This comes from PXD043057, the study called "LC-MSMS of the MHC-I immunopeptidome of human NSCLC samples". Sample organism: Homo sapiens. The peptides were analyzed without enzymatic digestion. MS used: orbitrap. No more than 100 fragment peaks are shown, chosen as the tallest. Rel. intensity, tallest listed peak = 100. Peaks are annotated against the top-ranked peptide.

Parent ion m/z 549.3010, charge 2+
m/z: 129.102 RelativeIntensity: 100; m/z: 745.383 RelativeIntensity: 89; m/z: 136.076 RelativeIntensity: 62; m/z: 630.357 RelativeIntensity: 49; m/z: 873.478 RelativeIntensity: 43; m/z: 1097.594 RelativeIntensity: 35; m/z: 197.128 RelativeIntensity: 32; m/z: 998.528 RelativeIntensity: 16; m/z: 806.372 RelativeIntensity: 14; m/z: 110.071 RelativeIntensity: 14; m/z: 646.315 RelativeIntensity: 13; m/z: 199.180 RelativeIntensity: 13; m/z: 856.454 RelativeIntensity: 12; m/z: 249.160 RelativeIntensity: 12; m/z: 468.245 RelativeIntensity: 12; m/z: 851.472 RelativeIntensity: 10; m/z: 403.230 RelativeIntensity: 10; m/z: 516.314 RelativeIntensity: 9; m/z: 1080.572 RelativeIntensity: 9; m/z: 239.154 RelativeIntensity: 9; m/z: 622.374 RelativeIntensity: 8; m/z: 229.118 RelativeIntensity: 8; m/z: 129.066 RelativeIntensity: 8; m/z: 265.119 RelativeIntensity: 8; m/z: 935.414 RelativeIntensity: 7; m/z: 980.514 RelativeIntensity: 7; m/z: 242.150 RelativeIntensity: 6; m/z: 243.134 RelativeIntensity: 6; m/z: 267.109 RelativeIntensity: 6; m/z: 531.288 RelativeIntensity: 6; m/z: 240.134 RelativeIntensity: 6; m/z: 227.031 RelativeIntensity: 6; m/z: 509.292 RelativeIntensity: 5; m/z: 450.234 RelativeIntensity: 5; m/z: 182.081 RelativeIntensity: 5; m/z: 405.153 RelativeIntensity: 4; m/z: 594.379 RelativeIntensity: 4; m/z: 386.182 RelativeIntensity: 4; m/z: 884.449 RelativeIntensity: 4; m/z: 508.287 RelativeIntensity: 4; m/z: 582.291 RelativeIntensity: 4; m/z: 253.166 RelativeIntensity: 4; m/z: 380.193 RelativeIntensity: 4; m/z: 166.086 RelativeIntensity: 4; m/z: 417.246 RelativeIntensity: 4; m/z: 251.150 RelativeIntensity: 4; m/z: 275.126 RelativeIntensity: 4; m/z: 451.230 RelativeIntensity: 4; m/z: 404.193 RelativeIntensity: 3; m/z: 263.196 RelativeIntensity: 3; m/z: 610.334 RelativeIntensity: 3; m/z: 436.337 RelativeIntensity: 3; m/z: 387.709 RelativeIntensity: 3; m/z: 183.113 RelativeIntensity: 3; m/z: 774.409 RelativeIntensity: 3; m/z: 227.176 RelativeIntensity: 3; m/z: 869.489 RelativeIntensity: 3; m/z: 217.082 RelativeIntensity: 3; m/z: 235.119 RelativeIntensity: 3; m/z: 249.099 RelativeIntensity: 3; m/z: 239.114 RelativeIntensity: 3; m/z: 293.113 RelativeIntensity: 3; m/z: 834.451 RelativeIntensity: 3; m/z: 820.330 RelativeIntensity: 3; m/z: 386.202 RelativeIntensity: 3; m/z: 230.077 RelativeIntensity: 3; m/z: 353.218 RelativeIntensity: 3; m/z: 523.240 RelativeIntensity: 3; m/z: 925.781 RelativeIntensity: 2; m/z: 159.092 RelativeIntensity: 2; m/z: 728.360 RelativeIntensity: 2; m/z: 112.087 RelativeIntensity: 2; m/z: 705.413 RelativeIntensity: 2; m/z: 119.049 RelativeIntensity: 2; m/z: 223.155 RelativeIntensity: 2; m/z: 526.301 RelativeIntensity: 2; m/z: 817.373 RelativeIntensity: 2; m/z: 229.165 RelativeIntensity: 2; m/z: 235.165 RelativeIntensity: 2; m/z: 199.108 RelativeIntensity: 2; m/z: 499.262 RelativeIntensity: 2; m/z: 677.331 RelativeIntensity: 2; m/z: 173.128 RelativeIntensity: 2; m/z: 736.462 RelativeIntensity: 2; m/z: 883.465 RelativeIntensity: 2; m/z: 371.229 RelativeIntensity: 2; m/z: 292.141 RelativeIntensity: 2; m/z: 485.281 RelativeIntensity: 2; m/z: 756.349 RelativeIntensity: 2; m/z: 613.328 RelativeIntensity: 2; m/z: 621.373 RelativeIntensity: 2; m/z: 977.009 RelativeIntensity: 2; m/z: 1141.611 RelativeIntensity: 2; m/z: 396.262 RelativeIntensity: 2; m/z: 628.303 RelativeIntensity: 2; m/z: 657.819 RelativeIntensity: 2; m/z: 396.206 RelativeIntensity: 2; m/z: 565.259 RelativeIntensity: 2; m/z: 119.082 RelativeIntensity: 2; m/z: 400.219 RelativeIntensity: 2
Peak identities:
112.087  R-NH3 immonium
197.128  a2
229.118  y2-H2O
353.218  b3
386.202  y3-NH3
403.230  y3
450.234  b4-H2O
468.245  b4
499.262  int(DNLR)
516.314  y4
565.259  b5-NH3
582.291  b5
613.328  y5-NH3
630.357  y5
728.360  y6-NH3
745.383  y6
834.451  b7-NH3
851.472  b7
856.454  y7-NH3
873.478  y7
980.514  b8
1097.594  precursor
Candidate sequences:
* [-17.0265]-QIKDNLREV	0.99
Molecular formula: C47H80N14O16 | Taxon: Homo sapiens | Measured neutral mass: 1096.587 Da | Order not shown by the fragments: Q1-I2